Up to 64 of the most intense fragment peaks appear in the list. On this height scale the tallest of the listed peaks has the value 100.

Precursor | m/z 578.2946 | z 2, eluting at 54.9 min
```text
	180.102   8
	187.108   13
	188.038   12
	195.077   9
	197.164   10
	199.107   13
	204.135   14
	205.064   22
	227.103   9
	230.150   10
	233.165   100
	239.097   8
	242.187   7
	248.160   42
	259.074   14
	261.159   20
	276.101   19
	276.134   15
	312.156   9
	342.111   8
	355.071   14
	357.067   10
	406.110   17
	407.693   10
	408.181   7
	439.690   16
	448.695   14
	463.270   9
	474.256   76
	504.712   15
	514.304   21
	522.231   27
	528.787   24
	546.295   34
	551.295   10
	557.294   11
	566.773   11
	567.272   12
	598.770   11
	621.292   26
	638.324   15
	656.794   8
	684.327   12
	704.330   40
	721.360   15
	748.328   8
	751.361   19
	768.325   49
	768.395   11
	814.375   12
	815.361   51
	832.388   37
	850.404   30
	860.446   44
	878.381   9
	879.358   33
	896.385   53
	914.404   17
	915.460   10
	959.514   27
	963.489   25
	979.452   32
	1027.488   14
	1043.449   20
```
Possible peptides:
#1 KLEM[Oxidation]SGVGYR [90%]
Molecular formula: C49H82N14O16S
Precursor error: -0.6 ppm
Share of listed intensity explained: 13%
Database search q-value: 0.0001
Protein: Large ribosomal subunit protein uL6 (rplF, Q8KAI6)
Organism: Chlorobaculum tepidum
Order not fixed by the main ion series: E3-M4, G6-R10
Ions assigned: 242.19 b2 | 546.30 precursor-CH4SO++ | 551.30 y5 | 638.32 y6 | 721.36 y7-CH4SO | 850.40 y8-CH4SO | 914.40 y8 | 963.49 y9-CH4SO | 1027.49 y9
Probable second peptide in the scan: IFQM[Oxidation]M[Oxidation]PETK, charge 2, m/z 578.77; its peaks: 248.16 y2 | 261.16 b2 | 474.26 y4 | 621.29 y5 | 768.33 y6 | 896.39 y7 | 1043.45 y8

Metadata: The sample was sourced from Chlorobaculum tepidum TLS. Sample details: material: whole cell lysate; time: 20 hours post incubation. Digested with trypsin. The spectra were recorded with HCD fragmentation.